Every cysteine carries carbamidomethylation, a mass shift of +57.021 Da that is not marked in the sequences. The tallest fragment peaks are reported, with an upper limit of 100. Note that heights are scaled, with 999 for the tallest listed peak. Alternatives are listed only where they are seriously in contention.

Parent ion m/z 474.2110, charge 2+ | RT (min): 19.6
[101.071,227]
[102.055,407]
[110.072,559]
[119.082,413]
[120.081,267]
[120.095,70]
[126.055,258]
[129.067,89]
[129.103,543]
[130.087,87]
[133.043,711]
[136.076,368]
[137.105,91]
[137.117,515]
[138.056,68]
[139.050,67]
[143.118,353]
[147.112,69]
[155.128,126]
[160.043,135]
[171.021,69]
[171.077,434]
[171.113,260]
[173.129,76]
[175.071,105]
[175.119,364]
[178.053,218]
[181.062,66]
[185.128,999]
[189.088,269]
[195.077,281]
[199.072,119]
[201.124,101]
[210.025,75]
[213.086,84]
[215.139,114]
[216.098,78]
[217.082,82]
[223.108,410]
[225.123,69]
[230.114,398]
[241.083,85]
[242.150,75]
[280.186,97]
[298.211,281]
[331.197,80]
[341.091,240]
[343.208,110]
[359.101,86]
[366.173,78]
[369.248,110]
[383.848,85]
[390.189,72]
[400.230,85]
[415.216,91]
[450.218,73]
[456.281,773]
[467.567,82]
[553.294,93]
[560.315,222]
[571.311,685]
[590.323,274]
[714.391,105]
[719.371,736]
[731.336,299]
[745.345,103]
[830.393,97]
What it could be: {"ESCDSALR(+10.01)": 0.99}
PTMs: a heavy SILAC label on R8 | Molecular formula: C29[13C]6H60N8[15N]4O16S | Explained intensity: 33% | Cleavages seen: 6 of 7 | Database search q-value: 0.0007 | Observed mass: 946.407 Da
Fragment ions:
| m/z | ion |
|---|---|
| 185.128 | y1 |
| 298.211 | y2 |
| 369.248 | y3 |
| 456.281 | y4 |
| 571.311 | y5 |
| 731.336 | y6 |
| 366.173 | y6++ |
| 217.082 | b2 |
| 553.294 | y5-H2O |
| 199.072 | b2-H2O |
| 359.101 | b3-H2O |
| 102.055 | a1 |
| 189.088 | a2 |
| 133.043 | immonium C(cam) |

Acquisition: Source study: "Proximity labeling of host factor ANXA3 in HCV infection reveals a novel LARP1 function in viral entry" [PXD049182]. Sample details: organism: Homo sapiens; hepatitis C virus; strain: Huh7.5; material: cell lysate streptavidin pull-down; extract: biotinylated proteins, streptavidin enrichment, in-gel trypsin digest. Protease for the digest: trypsin. Note that the data were acquired on Q Exactive with HCD fragmentation.